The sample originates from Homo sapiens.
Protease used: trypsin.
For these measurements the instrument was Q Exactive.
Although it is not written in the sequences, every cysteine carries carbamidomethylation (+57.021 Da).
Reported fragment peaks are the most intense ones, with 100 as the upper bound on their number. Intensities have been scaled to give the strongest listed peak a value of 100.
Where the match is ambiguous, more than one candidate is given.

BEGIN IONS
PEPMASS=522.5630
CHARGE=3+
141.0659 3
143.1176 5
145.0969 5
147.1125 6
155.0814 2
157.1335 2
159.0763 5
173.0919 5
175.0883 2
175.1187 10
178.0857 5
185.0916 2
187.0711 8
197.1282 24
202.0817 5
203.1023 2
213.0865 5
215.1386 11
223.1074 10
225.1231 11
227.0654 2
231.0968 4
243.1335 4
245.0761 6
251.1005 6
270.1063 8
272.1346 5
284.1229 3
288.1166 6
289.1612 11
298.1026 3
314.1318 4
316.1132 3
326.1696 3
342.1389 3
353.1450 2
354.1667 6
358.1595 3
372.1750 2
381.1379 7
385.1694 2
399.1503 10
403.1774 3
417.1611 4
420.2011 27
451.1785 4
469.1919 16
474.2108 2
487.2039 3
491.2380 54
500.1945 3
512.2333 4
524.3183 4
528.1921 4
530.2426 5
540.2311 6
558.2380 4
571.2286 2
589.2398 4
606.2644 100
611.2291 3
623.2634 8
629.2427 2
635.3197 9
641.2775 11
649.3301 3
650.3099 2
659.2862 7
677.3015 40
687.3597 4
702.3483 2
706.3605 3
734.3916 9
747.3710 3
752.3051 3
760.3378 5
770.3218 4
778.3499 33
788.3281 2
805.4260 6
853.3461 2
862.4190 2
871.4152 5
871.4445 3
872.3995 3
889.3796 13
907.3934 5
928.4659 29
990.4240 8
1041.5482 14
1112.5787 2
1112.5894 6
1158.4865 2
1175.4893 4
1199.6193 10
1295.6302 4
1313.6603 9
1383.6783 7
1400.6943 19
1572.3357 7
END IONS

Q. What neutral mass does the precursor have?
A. 1564.667 Da, where the mass equals 3 times (m/z − 1.00728).

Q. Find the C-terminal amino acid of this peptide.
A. Arginine [R].

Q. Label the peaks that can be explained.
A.
  145.10 internal AT-CO
  155.08 internal AT-H2O
  159.08 internal DA-CO
  173.09 internal AT
  175.12 y1+
  187.07 internal DA
  203.10 internal TE-CO
  213.09 internal TE-H2O
  215.14 a2+
  225.12 b2-H2O+
  227.07 internal ED-H2O
  231.10 internal TE
  243.13 b2+
  245.08 internal ED
  270.11 internal DAT-H2O
  272.13 y2-NH3+
  288.12 internal DAT
  289.16 y2+
  298.10 internal EDA-H2O
  316.11 internal EDA
  354.17 b3-H2O+
  358.16 internal LED
  372.18 b3+
  403.18 y3-NH3+
  417.16 internal EDAT
  420.20 y3+
  469.19 b4-H2O+
  474.21 y4-NH3+
  487.20 b4+
  491.24 y4+
  530.24 a5+
  540.23 b5-H2O+
  558.24 b5+
  589.24 y5-NH3+
  606.26 y5+
  641.28 b6-H2O+
  659.29 b6+
  677.30 y6+
  760.34 y7-H2O+
  770.32 b7-H2O+
  778.35 y7+
  788.33 b7+
  889.38 b8+
  907.39 y8+
  990.42 y9-H2O+

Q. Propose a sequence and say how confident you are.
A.
1. ELEDATETADAMNR, 0.99